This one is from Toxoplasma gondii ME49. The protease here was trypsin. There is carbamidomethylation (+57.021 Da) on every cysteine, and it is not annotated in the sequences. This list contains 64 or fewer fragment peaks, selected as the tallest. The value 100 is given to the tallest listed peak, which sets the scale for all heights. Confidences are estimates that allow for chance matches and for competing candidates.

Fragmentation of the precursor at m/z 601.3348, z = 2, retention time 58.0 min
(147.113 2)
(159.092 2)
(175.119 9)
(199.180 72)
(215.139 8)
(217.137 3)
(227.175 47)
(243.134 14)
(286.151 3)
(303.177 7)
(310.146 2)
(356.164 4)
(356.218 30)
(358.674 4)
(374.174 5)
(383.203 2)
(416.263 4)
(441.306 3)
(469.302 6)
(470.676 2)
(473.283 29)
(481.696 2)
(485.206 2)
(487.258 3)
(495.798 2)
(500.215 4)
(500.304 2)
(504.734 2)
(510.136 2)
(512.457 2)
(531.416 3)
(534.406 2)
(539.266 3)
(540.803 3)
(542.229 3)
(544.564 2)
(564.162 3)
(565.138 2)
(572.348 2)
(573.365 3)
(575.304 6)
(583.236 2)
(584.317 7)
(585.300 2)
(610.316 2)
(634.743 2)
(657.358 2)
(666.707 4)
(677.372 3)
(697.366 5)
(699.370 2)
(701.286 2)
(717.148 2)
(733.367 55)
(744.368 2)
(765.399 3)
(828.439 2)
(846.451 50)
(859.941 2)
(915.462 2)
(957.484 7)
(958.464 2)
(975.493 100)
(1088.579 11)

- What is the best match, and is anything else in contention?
  * LLELMEGIQR | secure

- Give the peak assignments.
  [(175.119, "y1"), (199.180, "a2"), (215.139, "LE-CO internal"), (227.175, "b2"), (243.134, "LE internal"), (286.151, "y2-NH3"), (303.177, "y2"), (356.164, "ELM-H2O internal"), (356.218, "b3"), (358.674, "y6-NH3^2"), (374.174, "ELM internal"), (416.263, "y3"), (441.306, "a4"), (469.302, "b4"), (473.283, "y4"), (487.258, "LELM internal"), (584.317, "y5-H2O"), (585.300, "y5-NH3"), (733.367, "y6"), (828.439, "y7-H2O"), (846.451, "y7"), (957.484, "y8-H2O"), (958.464, "y8-NH3"), (975.493, "y8"), (1088.579, "y9")]

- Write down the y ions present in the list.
  y1, y2, y3, y4, y6, y7, y8 and y9.

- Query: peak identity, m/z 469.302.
  The annotation at m/z 469.302 is b4, which stands for the first 4 residues (LLEL), charge 1+.

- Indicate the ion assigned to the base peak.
  The peak at m/z 975.493 is y8: the last 8 residues (ELMEGIQR), charge 1+.

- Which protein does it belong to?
  proline--tRNA ligase (TGME49_219850, S8G8I1), residues 713 to 722.